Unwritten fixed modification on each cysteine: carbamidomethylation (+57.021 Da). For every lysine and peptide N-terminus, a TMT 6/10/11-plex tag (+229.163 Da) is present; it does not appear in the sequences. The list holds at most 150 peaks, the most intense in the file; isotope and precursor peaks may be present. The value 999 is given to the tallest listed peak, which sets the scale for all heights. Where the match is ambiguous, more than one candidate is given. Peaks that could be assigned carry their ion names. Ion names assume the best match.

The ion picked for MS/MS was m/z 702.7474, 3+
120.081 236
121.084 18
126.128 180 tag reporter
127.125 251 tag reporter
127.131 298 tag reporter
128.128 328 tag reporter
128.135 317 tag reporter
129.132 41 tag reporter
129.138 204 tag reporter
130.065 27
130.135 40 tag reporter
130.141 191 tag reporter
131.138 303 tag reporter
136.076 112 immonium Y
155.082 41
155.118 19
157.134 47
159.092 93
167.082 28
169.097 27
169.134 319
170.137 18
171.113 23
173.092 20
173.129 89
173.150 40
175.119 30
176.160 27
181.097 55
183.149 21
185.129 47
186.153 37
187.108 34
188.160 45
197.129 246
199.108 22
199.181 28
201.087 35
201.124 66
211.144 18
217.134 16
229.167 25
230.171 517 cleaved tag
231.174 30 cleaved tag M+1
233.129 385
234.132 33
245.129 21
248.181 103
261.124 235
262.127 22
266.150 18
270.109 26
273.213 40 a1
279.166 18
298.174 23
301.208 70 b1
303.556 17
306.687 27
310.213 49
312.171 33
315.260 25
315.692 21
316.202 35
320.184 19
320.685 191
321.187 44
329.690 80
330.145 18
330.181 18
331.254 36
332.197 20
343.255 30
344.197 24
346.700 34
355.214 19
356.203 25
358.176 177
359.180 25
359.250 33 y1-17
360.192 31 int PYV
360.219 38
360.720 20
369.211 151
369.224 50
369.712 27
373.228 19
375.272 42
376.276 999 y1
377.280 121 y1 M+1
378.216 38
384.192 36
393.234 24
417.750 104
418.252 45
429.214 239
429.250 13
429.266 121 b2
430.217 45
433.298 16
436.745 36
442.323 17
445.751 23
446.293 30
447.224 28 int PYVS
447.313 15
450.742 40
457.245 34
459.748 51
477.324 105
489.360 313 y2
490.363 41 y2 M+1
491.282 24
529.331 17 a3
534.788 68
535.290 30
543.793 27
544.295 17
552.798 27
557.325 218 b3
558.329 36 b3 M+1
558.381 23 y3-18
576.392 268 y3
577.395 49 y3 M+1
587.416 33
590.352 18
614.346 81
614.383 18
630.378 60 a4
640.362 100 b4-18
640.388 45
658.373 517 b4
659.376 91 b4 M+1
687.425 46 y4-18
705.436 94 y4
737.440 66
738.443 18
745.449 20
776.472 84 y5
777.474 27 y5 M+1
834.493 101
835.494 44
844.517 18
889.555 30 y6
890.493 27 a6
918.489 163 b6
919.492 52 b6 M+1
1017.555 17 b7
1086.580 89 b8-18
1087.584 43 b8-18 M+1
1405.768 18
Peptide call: AQQTPYVSLLAESLK (confident)
Chemical formula: C90[13C]8H162N20[15N]2O28
Theoretical neutral mass: 2105.2138 Da
Mass error: +3.1 ppm
Organism: Emiliania huxleyi
Measured neutral mass: 2105.220 Da

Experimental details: Species sampled: Emiliania huxleyi. The protease here was trypsin. Spectra were acquired by HCD fragmentation; the instrument was Q Exactive HF.